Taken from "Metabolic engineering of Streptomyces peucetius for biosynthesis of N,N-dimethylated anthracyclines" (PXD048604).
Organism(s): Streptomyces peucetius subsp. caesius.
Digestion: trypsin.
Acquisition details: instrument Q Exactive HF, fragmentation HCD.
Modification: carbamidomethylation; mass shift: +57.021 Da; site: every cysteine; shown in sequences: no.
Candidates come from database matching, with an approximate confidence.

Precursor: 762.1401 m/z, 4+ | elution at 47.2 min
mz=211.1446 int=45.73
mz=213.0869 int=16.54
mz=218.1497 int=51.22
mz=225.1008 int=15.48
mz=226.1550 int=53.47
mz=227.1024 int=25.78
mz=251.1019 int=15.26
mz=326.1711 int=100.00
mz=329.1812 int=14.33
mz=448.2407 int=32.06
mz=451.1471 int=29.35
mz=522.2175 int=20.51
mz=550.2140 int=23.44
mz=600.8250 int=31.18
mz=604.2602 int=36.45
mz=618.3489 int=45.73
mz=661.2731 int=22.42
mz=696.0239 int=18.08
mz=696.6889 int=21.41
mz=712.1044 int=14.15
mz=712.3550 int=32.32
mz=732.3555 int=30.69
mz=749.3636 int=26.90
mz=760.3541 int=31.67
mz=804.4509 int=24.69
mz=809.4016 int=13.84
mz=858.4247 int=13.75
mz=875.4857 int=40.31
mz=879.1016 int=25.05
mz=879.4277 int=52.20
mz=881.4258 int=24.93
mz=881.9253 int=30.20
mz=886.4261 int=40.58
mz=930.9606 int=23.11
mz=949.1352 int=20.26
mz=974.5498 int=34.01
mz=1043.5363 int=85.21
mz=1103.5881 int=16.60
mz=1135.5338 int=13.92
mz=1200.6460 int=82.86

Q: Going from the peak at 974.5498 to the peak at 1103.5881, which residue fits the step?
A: The spacing comes out at 129.0383. That corresponds to glutamate (E), residue mass 129.0426.

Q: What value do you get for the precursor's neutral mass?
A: That works out to 3044.531 Da: (m/z − 1.00728) × 4.

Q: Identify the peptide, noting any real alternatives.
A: TVPIDYDGVPKVTYCHPEVASVGITEAK (99%)

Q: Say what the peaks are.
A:
- y2, 218.1497
- y4, 448.2407
- y6, 618.3489
- y8, 804.4509
- y9, 875.4857
- y10, 974.5498
- y11, 1103.5881
- y12, 1200.6460
- y12++, 600.8250
- y14++, 749.3636
- y16++, 881.4258
- y17++, 930.9606
- y19++, 1043.5363
- y19+++, 696.0239
- y24+++, 879.1016
- y26+++, 949.1352
- y26++++, 712.1044
- y3-H2O, 329.1812
- internal PI, 211.1446
- internal PK, 226.1550
- internal PE, 227.1024
- internal PID, 326.1711
- internal DYDG, 451.1471
- internal PIDYD, 604.2602
- y26++++ iso1, 712.3550
- y16++ iso1, 881.9253